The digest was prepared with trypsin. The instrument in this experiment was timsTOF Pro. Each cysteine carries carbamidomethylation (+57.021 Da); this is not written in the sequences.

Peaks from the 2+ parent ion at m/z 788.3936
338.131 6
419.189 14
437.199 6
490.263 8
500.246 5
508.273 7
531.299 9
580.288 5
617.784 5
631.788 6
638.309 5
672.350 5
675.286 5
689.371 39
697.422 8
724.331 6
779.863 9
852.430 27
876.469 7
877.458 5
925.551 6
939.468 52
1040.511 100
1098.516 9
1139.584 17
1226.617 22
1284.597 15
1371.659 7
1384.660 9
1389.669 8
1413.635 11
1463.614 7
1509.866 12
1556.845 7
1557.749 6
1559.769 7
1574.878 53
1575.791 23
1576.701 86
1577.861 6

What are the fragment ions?
531.299 [y4], 689.371 [y6 +GT], 852.430 [y7 +Y], 939.468 [y8 +S], 1040.511 [y9 +T], 1139.584 [y10 +V], 1226.617 [y11 +S], 1389.669 [y12 +Y], 437.199 [b4], 672.350 [y6-NH3], 1371.659 [y12-H2O], 419.189 [b4-H2O], 338.131 [internal SYS]

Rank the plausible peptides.
VSYSVTSYGTGWIR (99%)

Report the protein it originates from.
Ig-like domain-containing protein (A0A8C1VKE7, Cyprinus carpio), residues 24 to 37.

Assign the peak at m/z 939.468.
Identity of m/z 939.468: y8 - the last 8 residues (SYGTGWIR), charge 1+.

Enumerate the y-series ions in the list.
y4, y6, y7, y8, y9, y10, y11 and y12.